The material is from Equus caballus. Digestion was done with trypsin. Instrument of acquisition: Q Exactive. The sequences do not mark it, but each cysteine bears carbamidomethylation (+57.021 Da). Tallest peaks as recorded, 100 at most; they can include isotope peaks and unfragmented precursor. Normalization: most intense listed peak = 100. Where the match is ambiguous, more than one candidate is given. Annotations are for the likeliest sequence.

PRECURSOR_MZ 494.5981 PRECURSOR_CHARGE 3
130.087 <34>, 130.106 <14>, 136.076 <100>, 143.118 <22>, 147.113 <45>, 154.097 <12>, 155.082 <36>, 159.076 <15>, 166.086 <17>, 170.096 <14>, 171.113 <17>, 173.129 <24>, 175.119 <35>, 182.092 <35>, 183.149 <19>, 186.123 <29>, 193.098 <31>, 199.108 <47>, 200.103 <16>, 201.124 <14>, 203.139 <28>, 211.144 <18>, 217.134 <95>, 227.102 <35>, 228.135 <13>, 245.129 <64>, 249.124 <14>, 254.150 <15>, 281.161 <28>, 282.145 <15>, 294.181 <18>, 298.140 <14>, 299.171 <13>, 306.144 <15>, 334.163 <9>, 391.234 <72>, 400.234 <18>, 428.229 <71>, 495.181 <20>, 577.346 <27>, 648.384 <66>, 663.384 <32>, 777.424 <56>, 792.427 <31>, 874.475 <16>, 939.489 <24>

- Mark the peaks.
  147.113 y1 +K | 294.181 y2 +F | 391.234 y3 +P | 663.384 y6 +SGK | 792.427 y7 +E | 939.489 y8 +F | 200.103 b2 +QA | 299.171 b3 +V | 130.087 y1-NH3 | 182.092 b2-H2O | 281.161 b3-H2O | 282.145 b3-NH3 | 428.229 b4-H2O

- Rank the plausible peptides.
  QAVFPFESGKPFK, probability 0.99

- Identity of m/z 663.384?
  m/z 663.384 is assigned as y6, that is, the last 6 residues (SGKPFK), charge 1+.

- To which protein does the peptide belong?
  Galectin (LGALS3, A0A3Q2GXQ7), residues 313 to 325; number of other genes with the same peptide: 1.